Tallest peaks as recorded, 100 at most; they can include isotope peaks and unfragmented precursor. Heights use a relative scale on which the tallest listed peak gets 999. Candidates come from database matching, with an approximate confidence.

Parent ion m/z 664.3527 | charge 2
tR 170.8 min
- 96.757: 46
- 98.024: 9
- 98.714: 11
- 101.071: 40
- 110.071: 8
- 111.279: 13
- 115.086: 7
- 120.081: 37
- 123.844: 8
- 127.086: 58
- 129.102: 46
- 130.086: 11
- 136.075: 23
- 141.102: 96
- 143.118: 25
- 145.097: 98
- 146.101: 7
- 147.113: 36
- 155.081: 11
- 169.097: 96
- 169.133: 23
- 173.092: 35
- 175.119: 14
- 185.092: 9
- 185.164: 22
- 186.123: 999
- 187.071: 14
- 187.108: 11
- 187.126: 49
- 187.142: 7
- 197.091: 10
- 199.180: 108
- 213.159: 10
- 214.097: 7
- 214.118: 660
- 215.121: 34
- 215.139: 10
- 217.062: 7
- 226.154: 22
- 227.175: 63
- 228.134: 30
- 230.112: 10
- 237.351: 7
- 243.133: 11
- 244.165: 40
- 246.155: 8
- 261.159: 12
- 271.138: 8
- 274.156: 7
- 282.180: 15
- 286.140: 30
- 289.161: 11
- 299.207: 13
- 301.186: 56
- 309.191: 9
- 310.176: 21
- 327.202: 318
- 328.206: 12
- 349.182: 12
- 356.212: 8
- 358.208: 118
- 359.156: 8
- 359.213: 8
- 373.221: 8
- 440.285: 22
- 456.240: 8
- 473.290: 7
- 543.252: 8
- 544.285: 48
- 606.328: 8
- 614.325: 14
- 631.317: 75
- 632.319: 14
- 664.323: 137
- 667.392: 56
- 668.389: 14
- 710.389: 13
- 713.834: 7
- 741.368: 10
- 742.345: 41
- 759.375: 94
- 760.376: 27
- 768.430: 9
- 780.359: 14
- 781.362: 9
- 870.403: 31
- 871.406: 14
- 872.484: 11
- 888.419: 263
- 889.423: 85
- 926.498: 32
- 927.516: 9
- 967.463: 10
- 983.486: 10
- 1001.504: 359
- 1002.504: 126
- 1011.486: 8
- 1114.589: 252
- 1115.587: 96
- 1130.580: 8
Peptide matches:
1. NVILEQSWGGPK	high
Theoretical neutral mass: 1326.6932 Da
Precursor mass error: -1.8 ppm
Share of listed intensity explained: 79%
Bond coverage: 10 of 11
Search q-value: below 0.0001
From protein: Heat shock protein 60 (TRIADDRAFT_54071, B3RR11)
Residues: 62-73
Order taken from the database: N1-V2
Annotated peaks:
101.071,Imm-Q
127.086,int GP-CO
129.102,y1-H2O+
130.086,y1-NH3+
147.113,y1+
155.081,int GP
185.164,int VI-CO
186.123,a2+
187.126,a2+ isotope
197.091,b2-NH3+
199.180,int IL-CO
213.159,int VI
214.118,b2+
215.121,b2+ isotope
215.139,int LE-CO
226.154,y2-H2O+
227.175,int IL
243.133,int LE
244.165,y2+
299.207,a3+
301.186,y3+
309.191,b3-H2O+
310.176,b3-NH3+
327.202,b3+
328.206,b3+ isotope
358.208,y4+
359.213,y4+ isotope
440.285,b4+
544.285,y5+
631.317,y6+
632.319,y6+ isotope
741.368,y7-H2O+
742.345,y7-NH3+
759.375,y7+
760.376,y7+ isotope
870.403,y8-H2O+
871.406,y8-H2O+ isotope
888.419,y8+
889.423,y8+ isotope
983.486,y9-H2O+
1001.504,y9+
1002.504,y9+ isotope
1114.589,y10+
1115.587,y10+ isotope

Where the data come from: The sample is from Trichoplax sp. H2. Experimental condition: material: whole animals. Enzyme: trypsin. Instrument = Q Exactive; fragmentation = HCD.